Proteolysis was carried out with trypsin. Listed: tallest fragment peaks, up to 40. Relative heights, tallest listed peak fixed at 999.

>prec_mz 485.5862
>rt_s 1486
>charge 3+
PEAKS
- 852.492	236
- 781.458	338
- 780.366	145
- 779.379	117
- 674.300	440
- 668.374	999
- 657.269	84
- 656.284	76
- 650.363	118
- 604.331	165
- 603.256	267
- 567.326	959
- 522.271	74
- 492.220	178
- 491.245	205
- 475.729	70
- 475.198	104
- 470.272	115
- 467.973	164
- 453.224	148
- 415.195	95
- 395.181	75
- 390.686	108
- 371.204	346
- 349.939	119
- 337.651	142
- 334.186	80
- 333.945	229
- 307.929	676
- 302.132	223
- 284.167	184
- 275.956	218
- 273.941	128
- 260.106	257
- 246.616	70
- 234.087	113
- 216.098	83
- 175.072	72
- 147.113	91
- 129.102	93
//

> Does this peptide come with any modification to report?
Yes: carbamidomethylation on C2.

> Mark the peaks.
- 147.113: y1 +K
- 371.204: y3 +HS
- 470.272: y4 +V
- 567.326: y5 +P
- 284.167: y5++
- 668.374: y6 +T
- 781.458: y7 +I
- 852.492: y8 +A
- 260.106: b2 +VC[Carbamidomethyl]
- 475.198: b4 +SQ
- 603.256: b5 +Q
- 674.300: b6 +A
- 129.102: y1-H2O
- 650.363: y6-H2O
- 656.284: b6-H2O
- 657.269: b6-NH3
- 216.098: internal-SQ
- 334.186: internal-PVH
- 415.195: internal-SQQA

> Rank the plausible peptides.
VC[Carbamidomethyl]SQQAITPVHSK
Probability: 99%

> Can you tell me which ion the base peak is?
The peak at m/z 668.374 is y6: the last 6 residues (TPVHSK), charge 1+.